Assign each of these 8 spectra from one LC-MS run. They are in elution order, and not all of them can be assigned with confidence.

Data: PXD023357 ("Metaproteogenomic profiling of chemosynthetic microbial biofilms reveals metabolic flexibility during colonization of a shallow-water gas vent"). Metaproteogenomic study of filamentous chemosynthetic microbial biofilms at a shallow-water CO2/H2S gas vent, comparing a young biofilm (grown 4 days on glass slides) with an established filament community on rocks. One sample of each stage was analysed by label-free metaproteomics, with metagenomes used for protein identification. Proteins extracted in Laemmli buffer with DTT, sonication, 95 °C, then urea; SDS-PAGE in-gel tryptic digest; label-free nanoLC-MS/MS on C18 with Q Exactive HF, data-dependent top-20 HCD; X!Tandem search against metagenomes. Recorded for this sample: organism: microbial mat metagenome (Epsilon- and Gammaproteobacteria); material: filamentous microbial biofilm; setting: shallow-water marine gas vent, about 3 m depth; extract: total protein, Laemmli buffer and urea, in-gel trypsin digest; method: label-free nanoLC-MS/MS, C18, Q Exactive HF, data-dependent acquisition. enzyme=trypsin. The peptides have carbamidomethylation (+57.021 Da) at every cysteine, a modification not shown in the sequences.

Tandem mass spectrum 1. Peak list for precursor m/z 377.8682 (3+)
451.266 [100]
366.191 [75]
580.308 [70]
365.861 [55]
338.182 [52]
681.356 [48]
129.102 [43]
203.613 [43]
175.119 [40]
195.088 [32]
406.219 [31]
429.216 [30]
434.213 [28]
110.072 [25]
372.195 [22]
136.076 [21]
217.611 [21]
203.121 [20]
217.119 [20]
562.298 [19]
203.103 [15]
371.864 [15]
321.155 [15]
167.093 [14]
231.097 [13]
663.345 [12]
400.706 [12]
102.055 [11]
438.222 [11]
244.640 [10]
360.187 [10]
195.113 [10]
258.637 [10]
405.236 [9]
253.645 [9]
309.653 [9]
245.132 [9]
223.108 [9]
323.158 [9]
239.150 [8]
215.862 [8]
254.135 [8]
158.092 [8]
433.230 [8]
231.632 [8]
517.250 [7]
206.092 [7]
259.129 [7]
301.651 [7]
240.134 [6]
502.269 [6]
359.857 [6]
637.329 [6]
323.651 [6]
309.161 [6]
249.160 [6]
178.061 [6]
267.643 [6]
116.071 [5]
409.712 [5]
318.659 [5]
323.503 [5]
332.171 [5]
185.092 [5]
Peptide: QKGHTELYR
Assignment confidence: 50%
Close rivals: QKGHTEIYR (50%)
Ion assignments (first sequence): 175.12 is y1, 338.18 is y2, 451.27 is y3, 580.31 is y4, 681.36 is y5, 409.71 is y6(2+), 438.22 is y7(2+), 502.27 is y8(2+), 158.09 is y1-NH3, 321.16 is y2-NH3, 562.30 is y4-H2O, 663.35 is y5-H2O, 400.71 is y6-H2O(2+), 429.22 is y7-H2O(2+), 239.15 is b2-H2O, 240.13 is b2-NH3, 433.23 is b4-H2O, 434.21 is b4-NH3, 217.12 is b4-H2O(2+), 217.61 is b4-NH3(2+), 267.64 is b5-H2O(2+), 371.86 is p-H2O(3+), 372.20 is p-NH3(3+), 167.09 is GH-CO internal, 195.09 is GH internal, 203.10 is TE-CO internal, 231.10 is TE internal, 102.06 is E immonium, 110.07 is H immonium, 136.08 is Y immonium

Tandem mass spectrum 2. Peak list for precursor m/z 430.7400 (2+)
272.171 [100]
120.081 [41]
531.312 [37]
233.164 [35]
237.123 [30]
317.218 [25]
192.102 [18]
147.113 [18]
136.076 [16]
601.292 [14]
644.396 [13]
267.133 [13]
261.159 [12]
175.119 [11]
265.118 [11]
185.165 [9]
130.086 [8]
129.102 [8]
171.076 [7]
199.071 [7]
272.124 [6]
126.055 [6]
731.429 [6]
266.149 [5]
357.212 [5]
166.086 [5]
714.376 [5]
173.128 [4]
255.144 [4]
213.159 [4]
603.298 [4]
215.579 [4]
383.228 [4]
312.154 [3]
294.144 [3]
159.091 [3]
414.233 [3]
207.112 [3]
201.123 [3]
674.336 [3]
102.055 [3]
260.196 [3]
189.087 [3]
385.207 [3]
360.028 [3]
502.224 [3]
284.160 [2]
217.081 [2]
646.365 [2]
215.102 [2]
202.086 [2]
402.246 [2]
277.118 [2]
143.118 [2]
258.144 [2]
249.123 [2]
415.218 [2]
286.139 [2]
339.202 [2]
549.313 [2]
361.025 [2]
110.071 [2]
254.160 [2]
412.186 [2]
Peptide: ESLVDGIK
Assignment confidence: 90%
Precursor mass error: +0.4 ppm
Matched intensity: 28%
Ion assignments: 147.11 is y1, 260.20 is y2, 317.22 is y3, 531.31 is y5, 644.40 is y6, 731.43 is y7, 217.08 is b2, 129.10 is y1-H2O, 130.09 is y1-NH3, 414.23 is y4-H2O, 415.22 is y4-NH3, 357.21 is y7-H2O(2+), 199.07 is b2-H2O, 312.15 is b3-H2O, 102.06 is a1, 189.09 is a2, 272.12 is VDG internal, 286.14 is DGI internal, 385.21 is LVDG internal

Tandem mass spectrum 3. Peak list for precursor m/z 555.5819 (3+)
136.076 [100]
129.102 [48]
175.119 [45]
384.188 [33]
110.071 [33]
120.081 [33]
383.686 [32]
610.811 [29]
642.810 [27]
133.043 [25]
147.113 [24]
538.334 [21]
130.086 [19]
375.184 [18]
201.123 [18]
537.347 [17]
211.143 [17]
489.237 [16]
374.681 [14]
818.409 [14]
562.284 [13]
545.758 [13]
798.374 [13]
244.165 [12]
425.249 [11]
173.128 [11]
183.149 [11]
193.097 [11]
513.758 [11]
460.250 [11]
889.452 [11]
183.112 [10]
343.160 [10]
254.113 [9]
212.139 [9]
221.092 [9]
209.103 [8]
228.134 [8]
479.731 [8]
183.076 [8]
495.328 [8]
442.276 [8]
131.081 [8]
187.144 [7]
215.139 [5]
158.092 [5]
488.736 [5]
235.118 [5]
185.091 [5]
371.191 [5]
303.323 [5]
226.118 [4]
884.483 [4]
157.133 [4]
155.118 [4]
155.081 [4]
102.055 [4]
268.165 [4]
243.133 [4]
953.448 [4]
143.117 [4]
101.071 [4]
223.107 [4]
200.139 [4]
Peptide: YGCPPHAGM[Oxidation]AFGLDR
Assignment confidence: 90%
Precursor mass error: +0.2 ppm
Matched intensity: 42%
Ion assignments: 175.12 is y1, 460.25 is y4, 953.45 is y9, 545.76 is y10(2+), 642.81 is y12(2+), 221.09 is b2, 158.09 is y1-NH3, 818.41 is y8-CH4SO, 889.45 is y9-CH4SO, 513.76 is y10-CH4SO(2+), 610.81 is y12-CH4SO(2+), 193.10 is a2, 110.07 is H immonium, 120.08 is F immonium, 133.04 is C(cam) immonium, 136.08 is Y immonium

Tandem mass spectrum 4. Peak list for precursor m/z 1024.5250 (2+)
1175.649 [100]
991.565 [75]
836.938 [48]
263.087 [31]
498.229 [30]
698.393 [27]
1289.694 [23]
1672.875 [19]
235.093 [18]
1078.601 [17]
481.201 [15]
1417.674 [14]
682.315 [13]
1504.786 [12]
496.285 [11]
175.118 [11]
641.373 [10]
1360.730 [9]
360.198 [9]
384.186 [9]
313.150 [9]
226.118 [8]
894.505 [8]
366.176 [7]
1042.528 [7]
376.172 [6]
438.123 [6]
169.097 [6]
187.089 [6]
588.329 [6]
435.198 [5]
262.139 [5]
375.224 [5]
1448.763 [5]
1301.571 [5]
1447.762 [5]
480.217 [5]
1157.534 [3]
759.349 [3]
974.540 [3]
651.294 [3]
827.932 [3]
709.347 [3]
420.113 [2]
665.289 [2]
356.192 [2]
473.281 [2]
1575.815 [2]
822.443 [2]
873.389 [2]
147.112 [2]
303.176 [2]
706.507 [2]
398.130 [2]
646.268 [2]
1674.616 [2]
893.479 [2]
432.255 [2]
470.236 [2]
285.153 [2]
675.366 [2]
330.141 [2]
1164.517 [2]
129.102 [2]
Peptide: MMIPAGSANPSPPVGPALGQR
Assignment confidence: 99%
Precursor mass error: +0.6 ppm
Matched intensity: 80%
Ion assignments: 175.12 is y1, 303.18 is y2, 360.20 is y3, 473.28 is y4, 641.37 is y6, 698.39 is y7, 894.51 is y9, 991.57 is y10, 496.29 is y10(2+), 1078.60 is y11, 1175.65 is y12, 588.33 is y12(2+), 1289.69 is y13, 1360.73 is y14, 1447.76 is y15, 1504.79 is y16, 1575.82 is y17, 1672.88 is y18, 836.94 is y18(2+), 893.48 is y19(2+), 263.09 is b2, 376.17 is b3, 759.35 is b8, 873.39 is b9, 974.54 is y10-NH3, 827.93 is y18-H2O(2+), 235.09 is a2, 169.10 is PA internal, 226.12 is PAG internal, 313.15 is PAGS internal, 330.14 is GSAN internal, 384.19 is PAGSA internal, 498.23 is PAGSAN internal, 1448.76 is y15 isotope

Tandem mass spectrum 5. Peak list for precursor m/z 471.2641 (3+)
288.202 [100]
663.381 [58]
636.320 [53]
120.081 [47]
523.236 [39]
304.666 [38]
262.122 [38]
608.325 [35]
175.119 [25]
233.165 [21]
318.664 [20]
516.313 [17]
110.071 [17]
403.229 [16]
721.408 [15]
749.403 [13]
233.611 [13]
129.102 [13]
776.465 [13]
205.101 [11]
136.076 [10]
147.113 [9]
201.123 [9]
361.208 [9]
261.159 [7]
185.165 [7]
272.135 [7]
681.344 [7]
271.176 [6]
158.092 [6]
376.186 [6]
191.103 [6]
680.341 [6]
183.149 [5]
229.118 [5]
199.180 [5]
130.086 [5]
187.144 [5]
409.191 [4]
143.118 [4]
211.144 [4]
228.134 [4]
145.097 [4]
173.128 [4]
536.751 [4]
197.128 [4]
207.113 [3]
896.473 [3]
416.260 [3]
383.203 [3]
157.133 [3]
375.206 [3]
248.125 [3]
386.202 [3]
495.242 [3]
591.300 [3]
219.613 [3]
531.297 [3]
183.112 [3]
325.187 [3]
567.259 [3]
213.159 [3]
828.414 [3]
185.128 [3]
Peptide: RDHGGLIFIDLR
Assignment confidence: 85%
Close rivals: RDHGGIIFIDLR (15%)
Precursor mass error: -1.9 ppm
Matched intensity: 77%
Ion assignments (first sequence): 175.12 is y1, 288.20 is y2, 403.23 is y3, 516.31 is y4, 663.38 is y5, 776.47 is y6, 272.14 is b2, 409.19 is b3, 205.10 is b3(2+), 233.61 is b4(2+), 523.24 is b5, 262.12 is b5(2+), 636.32 is b6, 318.66 is b6(2+), 749.40 is b7, 375.21 is b7(2+), 896.47 is b8, 158.09 is y1-NH3, 271.18 is y2-NH3, 386.20 is y3-NH3, 495.24 is a5, 608.33 is a6, 721.41 is a7, 201.12 is ID-CO internal, 228.13 is GGL internal, 229.12 is ID internal, 233.17 is IF-CO internal, 261.16 is IF internal, 376.19 is FID internal, 110.07 is H immonium, 120.08 is F immonium

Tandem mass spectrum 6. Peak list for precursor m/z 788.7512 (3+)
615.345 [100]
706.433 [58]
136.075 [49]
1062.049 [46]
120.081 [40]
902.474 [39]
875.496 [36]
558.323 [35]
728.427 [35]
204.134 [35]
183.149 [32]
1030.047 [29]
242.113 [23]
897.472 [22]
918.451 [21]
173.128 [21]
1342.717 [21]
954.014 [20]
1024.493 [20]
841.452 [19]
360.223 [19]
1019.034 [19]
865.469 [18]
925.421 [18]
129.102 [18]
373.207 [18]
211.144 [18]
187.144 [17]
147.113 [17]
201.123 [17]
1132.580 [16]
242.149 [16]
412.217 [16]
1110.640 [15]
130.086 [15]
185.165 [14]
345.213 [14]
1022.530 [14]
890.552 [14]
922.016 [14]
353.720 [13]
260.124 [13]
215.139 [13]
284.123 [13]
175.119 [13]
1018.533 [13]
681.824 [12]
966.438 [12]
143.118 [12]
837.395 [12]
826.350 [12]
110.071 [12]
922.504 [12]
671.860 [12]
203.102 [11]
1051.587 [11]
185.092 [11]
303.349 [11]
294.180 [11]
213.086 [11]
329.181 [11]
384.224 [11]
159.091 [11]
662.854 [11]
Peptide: AGLSELNRPIGSFM[Oxidation]FLGPTGVGK
Assignment confidence: 99%
Precursor mass error: +0.4 ppm
Matched intensity: 57%
Ion assignments: 147.11 is y1, 204.13 is y2, 360.22 is y4, 558.32 is y6, 615.35 is y7, 728.43 is y8, 875.50 is y9, 1022.53 is y10, 897.47 is y17(2+), 954.01 is y18(2+), 1018.53 is y19(2+), 1062.05 is y20(2+), 242.15 is b3, 329.18 is b4, 841.45 is b8, 1051.59 is b10, 1342.72 is b13, 671.86 is b13(2+), 129.10 is y1-H2O, 130.09 is y1-NH3, 865.47 is y17-CH4SO(2+), 922.02 is y18-CH4SO(2+), 1030.05 is y20-CH4SO(2+), 662.85 is b13-H2O(2+), 173.13 is LS-CO internal, 183.15 is PI-CO internal, 201.12 is LS internal, 211.14 is PI internal, 412.22 is PTGVG internal, 120.08 is F immonium, 1019.03 is y19(2+) isotope

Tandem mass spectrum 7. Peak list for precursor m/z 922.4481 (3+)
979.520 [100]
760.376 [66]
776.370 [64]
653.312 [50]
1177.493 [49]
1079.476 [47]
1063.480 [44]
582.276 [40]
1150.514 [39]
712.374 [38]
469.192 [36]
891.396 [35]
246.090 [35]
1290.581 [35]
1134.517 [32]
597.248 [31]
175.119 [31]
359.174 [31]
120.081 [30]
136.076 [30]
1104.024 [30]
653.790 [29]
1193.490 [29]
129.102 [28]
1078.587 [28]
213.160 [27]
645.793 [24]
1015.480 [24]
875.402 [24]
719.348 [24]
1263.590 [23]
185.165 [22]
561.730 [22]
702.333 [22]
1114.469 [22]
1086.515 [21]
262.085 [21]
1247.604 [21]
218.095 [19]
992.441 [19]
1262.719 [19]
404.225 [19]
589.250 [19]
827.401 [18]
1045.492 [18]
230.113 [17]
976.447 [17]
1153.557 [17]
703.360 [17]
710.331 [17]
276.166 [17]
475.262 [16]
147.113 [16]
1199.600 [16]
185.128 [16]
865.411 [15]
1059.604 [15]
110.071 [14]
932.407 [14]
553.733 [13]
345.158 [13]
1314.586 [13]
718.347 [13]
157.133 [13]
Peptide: NMITGAAQM[Oxidation]DGAILVIASTDGPM[Oxidation]AQTR
Assignment confidence: 98%
Precursor mass error: +1.1 ppm
Matched intensity: 39%
Ion assignments: 175.12 is y1, 276.17 is y2, 404.23 is y3, 475.26 is y4, 719.35 is y6, 776.37 is y7, 891.40 is y8, 992.44 is y9, 1079.48 is y10, 1150.51 is y11, 1263.59 is y12, 1153.56 is y23(2+), 246.09 is b2, 359.17 is b3, 1177.49 is b12, 1290.58 is b13, 712.37 is y7-CH4SO, 827.40 is y8-CH4SO, 1015.48 is y10-CH4SO, 1086.52 is y11-CH4SO, 1199.60 is y12-CH4SO, 1045.49 is y20-NH3(2+), 218.10 is a2, 230.11 is TGA internal

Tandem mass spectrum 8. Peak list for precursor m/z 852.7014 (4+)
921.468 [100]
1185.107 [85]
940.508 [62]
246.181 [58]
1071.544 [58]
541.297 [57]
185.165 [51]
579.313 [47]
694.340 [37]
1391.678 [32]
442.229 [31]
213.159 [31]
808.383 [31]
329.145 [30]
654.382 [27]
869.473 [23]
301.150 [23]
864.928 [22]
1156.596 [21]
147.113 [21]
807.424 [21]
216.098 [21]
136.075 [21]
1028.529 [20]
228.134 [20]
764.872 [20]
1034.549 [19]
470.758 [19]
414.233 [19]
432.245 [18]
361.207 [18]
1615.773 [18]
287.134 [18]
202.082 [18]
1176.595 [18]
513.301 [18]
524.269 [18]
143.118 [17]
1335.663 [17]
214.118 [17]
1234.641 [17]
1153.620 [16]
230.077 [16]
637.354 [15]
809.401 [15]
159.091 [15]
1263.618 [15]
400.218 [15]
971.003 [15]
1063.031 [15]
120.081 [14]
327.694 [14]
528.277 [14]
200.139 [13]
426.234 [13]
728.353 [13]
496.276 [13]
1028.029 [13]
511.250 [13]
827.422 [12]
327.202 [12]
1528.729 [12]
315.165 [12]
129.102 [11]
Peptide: LVDNVLSQAVGGISNVILSHGANDINLDFADVK
Assignment confidence: 99%
Precursor mass error: +1.0 ppm
Matched intensity: 87%
Ion assignments: 147.11 is y1, 246.18 is y2, 361.21 is y3, 432.25 is y4, 579.31 is y5, 694.34 is y6, 807.42 is y7, 921.47 is y8, 1034.55 is y9, 1263.62 is y11, 1391.68 is y13, 1528.73 is y14, 764.87 is y14(2+), 1615.77 is y15, 808.38 is y15(2+), 864.93 is y16(2+), 971.00 is y18(2+), 1028.03 is y19(2+), 1071.54 is y20(2+), 1156.60 is y22(2+), 1185.11 is y23(2+), 1234.64 is y24(2+), 213.16 is b2, 442.23 is b4, 541.30 is b5, 654.38 is b6, 869.47 is b8, 940.51 is b9, 1153.62 is b12, 129.10 is y1-H2O, 414.23 is y4-H2O, 1063.03 is y20-NH3(2+), 1176.60 is y23-NH3(2+), 524.27 is b5-NH3, 637.35 is b6-NH3, 185.17 is a2, 513.30 is a5, 200.14 is IN-CO internal, 202.08 is SN internal, 214.12 is NV internal, 216.10 is SQ internal, 228.13 is IN internal, 230.08 is DN internal, 287.13 is SQA internal, 301.15 is SNV internal, 315.17 is ISN internal, 327.20 is NVL internal, 329.15 is VDN internal, 400.22 is LSQA internal, 120.08 is F immonium, 1028.53 is y19(2+) isotope